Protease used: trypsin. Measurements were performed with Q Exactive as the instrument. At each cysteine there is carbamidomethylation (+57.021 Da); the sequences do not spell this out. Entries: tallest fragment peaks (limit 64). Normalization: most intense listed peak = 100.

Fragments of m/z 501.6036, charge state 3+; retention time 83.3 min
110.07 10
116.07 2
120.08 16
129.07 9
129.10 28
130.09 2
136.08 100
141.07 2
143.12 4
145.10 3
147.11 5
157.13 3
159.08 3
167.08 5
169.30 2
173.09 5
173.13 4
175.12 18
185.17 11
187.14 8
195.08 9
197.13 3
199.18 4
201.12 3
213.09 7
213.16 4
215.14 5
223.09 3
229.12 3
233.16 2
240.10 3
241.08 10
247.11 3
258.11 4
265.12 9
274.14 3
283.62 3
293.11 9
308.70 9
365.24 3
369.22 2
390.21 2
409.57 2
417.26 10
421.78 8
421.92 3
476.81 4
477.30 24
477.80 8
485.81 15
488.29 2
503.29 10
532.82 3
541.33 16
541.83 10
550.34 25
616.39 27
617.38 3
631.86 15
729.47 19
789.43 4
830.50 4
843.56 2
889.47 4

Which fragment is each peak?
y(1)+ at 147.11 | y(3)+ at 417.26 | y(5)+ at 616.39 | y(5)++ at 308.70 | y(6)+ at 729.47 | y(6)++ at 365.24 | y(7)++ at 421.78 | y(8)++ at 485.81 | y(9)++ at 550.34 | y(10)++ at 631.86 | b(2)+ at 241.08 | y(1)-H2O+ at 129.10 | y(1)-NH3+ at 130.09 | y(8)-NH3++ at 477.30 | y(9)-H2O++ at 541.33 | y(9)-NH3++ at 541.83 | a(2)+ at 213.09 | int(EQ-H2O) at 240.10 | int(EQ) at 258.11 | int(EY-CO) at 265.12 | int(EY) at 293.11 | immonium Y at 136.08

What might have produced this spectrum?
  [Gln->pyro-Glu]-QEYEQLIAKNRK - high

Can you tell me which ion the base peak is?
At m/z 136.08 the ion is immonium Y, which denotes the immonium ion of tyrosine.

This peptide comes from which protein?
Keratin, type I cytoskeletal 9 (KRT9, P35527, Homo sapiens), residues 328 to 339.

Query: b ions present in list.
b2.

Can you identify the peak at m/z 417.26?
The signal at m/z 417.26 corresponds to y(3)+, namely the last 3 residues (NRK), charge 1+.